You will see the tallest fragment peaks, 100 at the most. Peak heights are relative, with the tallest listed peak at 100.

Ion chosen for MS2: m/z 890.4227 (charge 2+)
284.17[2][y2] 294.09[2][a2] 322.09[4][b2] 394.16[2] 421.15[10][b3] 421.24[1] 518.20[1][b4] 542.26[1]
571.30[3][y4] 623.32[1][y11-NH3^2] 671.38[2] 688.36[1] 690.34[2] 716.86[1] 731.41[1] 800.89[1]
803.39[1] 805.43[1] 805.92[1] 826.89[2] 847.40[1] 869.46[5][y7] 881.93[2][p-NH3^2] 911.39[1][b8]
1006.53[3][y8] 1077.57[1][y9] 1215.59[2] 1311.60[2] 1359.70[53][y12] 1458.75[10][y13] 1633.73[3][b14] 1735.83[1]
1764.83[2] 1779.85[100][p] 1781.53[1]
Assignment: C(cys)VVPGQAHAQVTWHK
Probability correct: 0.85
PTMs: cysteinylation on C1 | Calculated mass: 1778.8345 Da | Cleavages seen: 9 of 14 | Measured neutral mass: 1778.831 Da | Residues whose order the peaks leave open: C1-V2, G5-Q6, A9-V11, T12-W13

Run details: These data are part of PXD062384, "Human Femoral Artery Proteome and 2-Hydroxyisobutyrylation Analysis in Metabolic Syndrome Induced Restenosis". Organism of origin: Homo sapiens. Proteolysis was carried out with trypsin. MS/MS acquired on timsTOF Pro. Processing: isotope clusters collapsed and converted to charge 1; other peaks left as measured.